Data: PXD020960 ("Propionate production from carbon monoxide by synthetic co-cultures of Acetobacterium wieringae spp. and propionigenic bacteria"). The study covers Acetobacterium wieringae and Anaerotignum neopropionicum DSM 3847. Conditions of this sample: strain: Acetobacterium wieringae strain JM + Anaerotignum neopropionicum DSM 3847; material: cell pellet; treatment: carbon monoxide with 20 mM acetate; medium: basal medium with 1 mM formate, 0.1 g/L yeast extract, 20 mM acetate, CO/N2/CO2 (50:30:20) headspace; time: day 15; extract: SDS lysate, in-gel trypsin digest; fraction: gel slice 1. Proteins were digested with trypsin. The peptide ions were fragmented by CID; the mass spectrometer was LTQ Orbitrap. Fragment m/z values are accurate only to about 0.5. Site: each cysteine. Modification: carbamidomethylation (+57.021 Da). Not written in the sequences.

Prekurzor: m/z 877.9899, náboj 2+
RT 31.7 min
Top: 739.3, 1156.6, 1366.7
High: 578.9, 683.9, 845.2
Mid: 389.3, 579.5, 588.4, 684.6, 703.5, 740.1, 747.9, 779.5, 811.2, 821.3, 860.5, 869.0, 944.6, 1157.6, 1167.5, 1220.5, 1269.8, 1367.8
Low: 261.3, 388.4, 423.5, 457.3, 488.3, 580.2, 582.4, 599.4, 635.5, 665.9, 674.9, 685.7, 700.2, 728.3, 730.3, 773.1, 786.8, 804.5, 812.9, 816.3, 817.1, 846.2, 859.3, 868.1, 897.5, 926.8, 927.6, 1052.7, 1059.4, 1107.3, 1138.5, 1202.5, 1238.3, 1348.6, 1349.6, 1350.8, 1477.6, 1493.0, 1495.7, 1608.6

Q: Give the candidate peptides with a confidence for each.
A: IFQPLPDQIDAEKIK (confidence 0.99)

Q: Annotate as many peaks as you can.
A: 1366.7 [y(12)], 739.3 [b(13)-18^2 or y(13)-18^2], 1156.6 [y(10)], 683.9 [y(12)^2], 578.9 [y(10)^2], 944.6 [y(8)], 1367.8 [y(12)+i], 588.4 [y(5)], 1157.6 [y(10)+i], 811.2 [b(7)], 389.3 [b(3)], 747.9 [y(13)^2], 703.5 [y(6)], 869.0 [parent-18^2], 1269.8 [y(11)], 1220.5 [b(11)-18], 1167.5 [b(10)], 1348.6 [y(12)-18], 599.4 [b(5)], 927.6 [y(8)-17], 816.3 [y(7)], 1138.5 [y(10)-18], 1059.4 [y(9)]

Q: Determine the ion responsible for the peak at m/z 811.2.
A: The signal at m/z 811.2 corresponds to b(7), namely the first 7 residues (IFQPLPD), charge 1+.

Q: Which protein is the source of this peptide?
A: Bifunctional protein FolD (folD, A0A1F2PEK7, Acetobacterium wieringae), residues 96 to 110.